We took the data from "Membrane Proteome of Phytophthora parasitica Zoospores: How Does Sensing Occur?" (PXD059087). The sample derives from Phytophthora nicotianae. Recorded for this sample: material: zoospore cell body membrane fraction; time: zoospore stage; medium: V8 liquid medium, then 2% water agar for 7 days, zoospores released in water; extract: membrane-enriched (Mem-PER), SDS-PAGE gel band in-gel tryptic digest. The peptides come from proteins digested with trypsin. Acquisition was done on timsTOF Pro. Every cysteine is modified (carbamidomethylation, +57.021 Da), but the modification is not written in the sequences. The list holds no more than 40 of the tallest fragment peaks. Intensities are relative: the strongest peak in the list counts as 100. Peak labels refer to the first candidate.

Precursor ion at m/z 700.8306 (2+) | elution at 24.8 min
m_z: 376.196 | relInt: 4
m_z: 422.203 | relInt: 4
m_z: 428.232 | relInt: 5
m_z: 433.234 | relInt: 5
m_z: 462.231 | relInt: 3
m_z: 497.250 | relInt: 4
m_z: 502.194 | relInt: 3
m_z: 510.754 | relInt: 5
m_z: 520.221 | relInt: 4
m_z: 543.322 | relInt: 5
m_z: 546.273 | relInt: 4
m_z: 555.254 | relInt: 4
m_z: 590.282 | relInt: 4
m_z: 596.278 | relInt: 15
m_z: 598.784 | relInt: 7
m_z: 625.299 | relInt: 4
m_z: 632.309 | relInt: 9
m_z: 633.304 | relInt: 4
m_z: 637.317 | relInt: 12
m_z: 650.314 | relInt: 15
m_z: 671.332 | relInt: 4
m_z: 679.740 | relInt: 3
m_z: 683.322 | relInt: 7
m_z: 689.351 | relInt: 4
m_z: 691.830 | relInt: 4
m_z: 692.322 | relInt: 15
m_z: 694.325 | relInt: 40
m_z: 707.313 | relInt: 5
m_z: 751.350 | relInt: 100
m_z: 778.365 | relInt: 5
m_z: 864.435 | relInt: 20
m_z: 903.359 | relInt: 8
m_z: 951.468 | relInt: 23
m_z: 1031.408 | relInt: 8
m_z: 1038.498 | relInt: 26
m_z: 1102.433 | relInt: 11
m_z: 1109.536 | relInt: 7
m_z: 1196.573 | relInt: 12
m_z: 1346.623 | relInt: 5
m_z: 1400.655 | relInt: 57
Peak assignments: {"y9": 751.35, "precursor": 1400.66, "y8": 694.33, "y12": 1038.50, "y11": 951.47, "y10": 864.44, "b7": 650.31, "precursor-NH3²⁺": 692.32, "y7": 637.32, "y14": 1196.57, "b7-H2O": 632.31, "y14²⁺": 598.78, "y13": 1109.54, "y12-H2O²⁺": 510.75, "y14-NH3²⁺": 590.28, "y13-H2O²⁺": 546.27, "precursor-H2O²⁺": 691.83, "y4": 376.20}
Shortlist:
1. GFSASSLGGGFGGGSR [0.99]
Formula: C59H89N19O21
Calculated monoisotopic mass: 1399.6480 Da
Precursor error: -1.0 ppm
Intensity explained: 75%
Cleavages seen: 9 of 15
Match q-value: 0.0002
Protein match: Keratin, type I cytoskeletal 9 (KRT9, P35527)
Protein positions: 80-95
Neutral mass: 1399.647 Da
Termini: one end was not made by the enzyme